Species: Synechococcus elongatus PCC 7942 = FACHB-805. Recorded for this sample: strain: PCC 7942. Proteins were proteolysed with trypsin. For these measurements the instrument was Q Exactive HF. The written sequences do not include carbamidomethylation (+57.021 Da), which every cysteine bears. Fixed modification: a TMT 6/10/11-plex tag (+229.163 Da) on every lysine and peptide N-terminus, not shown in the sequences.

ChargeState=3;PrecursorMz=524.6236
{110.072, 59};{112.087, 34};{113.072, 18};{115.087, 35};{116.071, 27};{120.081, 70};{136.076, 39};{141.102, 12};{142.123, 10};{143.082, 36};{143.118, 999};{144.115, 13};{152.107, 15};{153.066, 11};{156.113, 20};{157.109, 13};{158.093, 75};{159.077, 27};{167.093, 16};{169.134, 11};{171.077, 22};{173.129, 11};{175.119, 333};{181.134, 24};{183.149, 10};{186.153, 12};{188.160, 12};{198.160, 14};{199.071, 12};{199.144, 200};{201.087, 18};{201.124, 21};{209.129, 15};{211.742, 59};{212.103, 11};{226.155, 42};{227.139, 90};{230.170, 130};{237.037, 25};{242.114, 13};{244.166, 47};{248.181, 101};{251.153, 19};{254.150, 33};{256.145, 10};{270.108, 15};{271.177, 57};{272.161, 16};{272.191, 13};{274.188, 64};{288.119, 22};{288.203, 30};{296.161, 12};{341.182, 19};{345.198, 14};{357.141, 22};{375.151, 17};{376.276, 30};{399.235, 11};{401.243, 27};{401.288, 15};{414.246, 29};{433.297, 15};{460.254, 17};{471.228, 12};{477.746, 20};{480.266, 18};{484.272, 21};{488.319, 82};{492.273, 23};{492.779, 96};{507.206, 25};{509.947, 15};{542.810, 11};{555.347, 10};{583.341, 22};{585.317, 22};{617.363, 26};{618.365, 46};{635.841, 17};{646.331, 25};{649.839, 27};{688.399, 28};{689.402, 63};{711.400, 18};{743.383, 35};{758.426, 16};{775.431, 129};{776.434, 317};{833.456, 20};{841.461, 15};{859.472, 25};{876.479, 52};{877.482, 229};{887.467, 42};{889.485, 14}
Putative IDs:
1. DRVQTPWGEVR	90%
Modifications: only the fixed ones
Calculated mass: 1570.8419 Da
Bonds covered: 8 of 10
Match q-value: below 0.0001
Labelled peaks: 175.119 = y1; 274.188 = y2; 460.254 = y4; 646.331 = y5; 743.383 = y6; 345.198 = b1; 251.153 = b2^2+; 585.317 = b8^2+; 649.839 = b9^2+; 157.109 = y1-18; 158.093 = y1-17; 477.746 = y8-18^2+; 484.272 = b2-17; 583.341 = b3-17; 711.400 = b4-17; 112.087 = imm(R-17); 230.170 = cleaved tag